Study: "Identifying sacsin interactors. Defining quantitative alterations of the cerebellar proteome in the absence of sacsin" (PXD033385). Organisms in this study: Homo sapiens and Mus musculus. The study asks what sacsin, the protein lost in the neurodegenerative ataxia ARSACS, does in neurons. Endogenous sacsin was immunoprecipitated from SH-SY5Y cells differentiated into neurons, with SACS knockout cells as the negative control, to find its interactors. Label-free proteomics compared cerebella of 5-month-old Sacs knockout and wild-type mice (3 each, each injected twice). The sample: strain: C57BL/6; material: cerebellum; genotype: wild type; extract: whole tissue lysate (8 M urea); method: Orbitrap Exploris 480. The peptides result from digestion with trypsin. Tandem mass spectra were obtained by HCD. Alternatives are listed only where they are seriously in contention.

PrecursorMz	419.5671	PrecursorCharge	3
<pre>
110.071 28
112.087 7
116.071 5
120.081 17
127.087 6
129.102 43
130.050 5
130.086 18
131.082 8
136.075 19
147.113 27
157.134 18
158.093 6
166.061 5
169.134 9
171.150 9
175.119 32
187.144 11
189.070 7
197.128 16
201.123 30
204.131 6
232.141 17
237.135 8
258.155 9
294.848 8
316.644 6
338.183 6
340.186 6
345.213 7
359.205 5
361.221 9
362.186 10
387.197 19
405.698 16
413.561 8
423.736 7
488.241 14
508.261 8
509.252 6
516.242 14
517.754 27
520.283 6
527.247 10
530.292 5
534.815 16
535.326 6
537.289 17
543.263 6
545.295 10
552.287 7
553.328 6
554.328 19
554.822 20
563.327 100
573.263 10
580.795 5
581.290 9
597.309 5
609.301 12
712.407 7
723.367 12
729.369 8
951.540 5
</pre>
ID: MGSIRHTISVR - 95%
Molecular formula: C52H93N19O15S
Identified fragments: 563.327 -> y10²⁺ | 175.119 -> y1 | 110.071 -> immonium H | 554.822 -> y10-NH3²⁺ | 554.328 -> y10-H2O²⁺ | 534.815 -> y9²⁺ | 545.295 -> b5 | 361.221 -> y3 | 413.561 -> parent-H2O³⁺ | 112.087 -> immonium R-NH3 | 712.407 -> y6 | 189.070 -> b2 | 158.093 -> y1-NH3